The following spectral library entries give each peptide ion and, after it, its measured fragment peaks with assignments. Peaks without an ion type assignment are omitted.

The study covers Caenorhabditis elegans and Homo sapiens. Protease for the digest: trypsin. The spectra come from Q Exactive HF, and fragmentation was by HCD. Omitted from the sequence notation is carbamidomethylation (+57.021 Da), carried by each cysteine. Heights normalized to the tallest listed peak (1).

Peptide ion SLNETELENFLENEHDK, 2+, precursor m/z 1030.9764
<peaks>
147.113 (int. 0.34) y_1+,
173.129 (int. 1.00) a_2+,
200.140 (int. 0.16) internal LN-CO,
201.123 (int. 0.64) b_2+,
213.087 (int. 0.17) internal ET-H2O,
216.098 (int. 0.22) internal NE-CO,
226.082 (int. 0.29) internal NE-H2O,
228.135 (int. 0.22) internal LN,
231.096 (int. 0.17) internal ET,
244.093 (int. 0.76) internal NE,
253.093 (int. 0.19) internal HD,
262.139 (int. 0.40) y_2+,
315.166 (int. 0.40) b_3+,
327.129 (int. 0.27) internal NET-H2O,
345.139 (int. 0.20) internal NET,
357.175 (int. 0.15) internal LNE,
399.198 (int. 0.67) y_3+,
416.215 (int. 0.16) a_4+,
426.198 (int. 0.13) b_4-H2O+,
427.182 (int. 0.17) b_4-NH3+,
444.207 (int. 0.24) b_4+,
527.248 (int. 0.16) b_5-H2O+,
528.242 (int. 0.34) y_4+,
642.286 (int. 0.59) y_5+,
656.285 (int. 0.17) b_6-H2O+,
771.331 (int. 0.49) y_6+,
884.410 (int. 0.46) y_7+,
1014.460 (int. 0.14) y_8-NH3+,
1128.496 (int. 0.22) y_9-NH3+,
1145.523 (int. 0.53) y_9+,
1256.543 (int. 0.24) y_10-H2O+,
1257.541 (int. 0.27) y_10-NH3+,
1274.560 (int. 0.56) y_10+,
1370.616 (int. 0.21) y_11-NH3+,
1387.642 (int. 0.60) y_11+,
1499.658 (int. 0.15) y_12-NH3+,
1516.682 (int. 0.34) y_12+,
1617.738 (int. 0.42) y_13+
</peaks>
Chance of being right: 99%